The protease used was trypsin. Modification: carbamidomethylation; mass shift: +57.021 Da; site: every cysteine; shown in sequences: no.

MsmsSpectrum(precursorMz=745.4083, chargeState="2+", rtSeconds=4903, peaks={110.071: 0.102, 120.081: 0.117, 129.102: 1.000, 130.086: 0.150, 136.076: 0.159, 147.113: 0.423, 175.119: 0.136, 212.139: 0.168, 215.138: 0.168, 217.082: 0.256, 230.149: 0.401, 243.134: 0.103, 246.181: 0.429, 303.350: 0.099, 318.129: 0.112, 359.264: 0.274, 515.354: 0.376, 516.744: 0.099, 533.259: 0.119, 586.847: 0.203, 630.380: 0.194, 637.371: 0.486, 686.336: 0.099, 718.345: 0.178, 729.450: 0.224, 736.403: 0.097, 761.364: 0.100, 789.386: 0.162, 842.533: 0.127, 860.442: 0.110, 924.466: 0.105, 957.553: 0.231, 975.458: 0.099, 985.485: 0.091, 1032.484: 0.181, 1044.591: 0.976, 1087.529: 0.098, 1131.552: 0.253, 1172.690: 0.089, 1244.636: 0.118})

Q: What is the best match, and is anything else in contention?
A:
  TDTKSDLVDGVIVK, probability 99%

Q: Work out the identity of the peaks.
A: 129.10 [y1-H2O+] | 1044.59 [y10+] | 637.37 [y12++] | 246.18 [y2+] | 147.11 [y1+] | 230.15 [int TK] | 515.35 [y5+] | 359.26 [y3+] | 217.08 [b2+] | 1131.55 [b11+] | 957.55 [y9+] | 729.45 [y7+] | 586.85 [y11++] | 630.38 [y6+] | 1032.48 [b10+] | 212.14 [int TK-H2O] | 130.09 [y1-NH3+] | 842.53 [y8+] | 533.26 [b5+] | 1244.64 [b12+] | 318.13 [b3+] | 860.44 [b8+] | 761.36 [b7+] | 516.74 [b10++] | 975.46 [b9+] | 736.40 [precursor-H2O++] | 1172.69 [y11+]

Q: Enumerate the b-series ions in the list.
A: b2, b3, b5, b7, b8, b9, b10, b11 and b12.

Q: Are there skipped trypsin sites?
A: No cut occurred after K4, so the count is 1.

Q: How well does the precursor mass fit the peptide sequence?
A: By calculation the m/z is 745.4090, which means an error of -1.0 ppm.